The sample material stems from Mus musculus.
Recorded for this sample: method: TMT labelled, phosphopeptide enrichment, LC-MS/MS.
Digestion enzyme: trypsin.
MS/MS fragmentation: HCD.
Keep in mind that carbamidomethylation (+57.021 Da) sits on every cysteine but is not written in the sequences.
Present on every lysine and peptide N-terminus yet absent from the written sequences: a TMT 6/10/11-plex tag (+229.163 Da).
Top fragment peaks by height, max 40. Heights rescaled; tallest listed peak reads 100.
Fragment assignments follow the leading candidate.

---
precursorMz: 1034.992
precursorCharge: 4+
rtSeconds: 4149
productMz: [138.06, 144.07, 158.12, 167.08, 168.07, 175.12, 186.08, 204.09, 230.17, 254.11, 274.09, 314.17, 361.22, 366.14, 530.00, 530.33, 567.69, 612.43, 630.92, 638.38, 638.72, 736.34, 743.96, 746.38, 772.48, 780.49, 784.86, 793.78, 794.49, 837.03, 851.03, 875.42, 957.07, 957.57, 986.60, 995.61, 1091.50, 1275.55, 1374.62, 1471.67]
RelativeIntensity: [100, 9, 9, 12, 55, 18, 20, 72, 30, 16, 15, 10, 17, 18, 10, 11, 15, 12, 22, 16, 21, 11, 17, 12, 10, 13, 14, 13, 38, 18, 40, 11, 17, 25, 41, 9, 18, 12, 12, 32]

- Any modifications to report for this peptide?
  Yes, list oxidation on M12, phosphorylation on S15 and phosphorylation on S19.

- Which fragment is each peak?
  175.12 [y1 +R]; 361.22 [y3 +SV]; 746.38 [y6 +QQE]; 875.42 [y7 +E]; 1091.50 [y9 +SE]; 630.92 [b5 2+]; 743.96 [b7 2+ +PE]; 794.49 [b8 2+ +T]; 530.00 [b8 3+]; 851.03 [b9 2+ +I]; 567.69 [b9 3+]; 957.07 [b11 2+ +PD]; 638.38 [b11 3+]; 1275.55 [y11-H3PO4]; 1374.62 [y12-H3PO4]; 1471.67 [y13-H3PO4]; 736.34 [y13-H3PO4 2+]; 784.86 [y14-H3PO4 2+]; 230.17 [cleaved tag]; 530.33 [b8 3+ M+1]; 638.72 [b11 3+ M+1]; 957.57 [b11 2+ M+1]

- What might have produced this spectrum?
    KNTTKPETIPDM[Oxidation]EDS[Phospho]PPVS[Phospho]DSEEQQESVR (confident, 98%)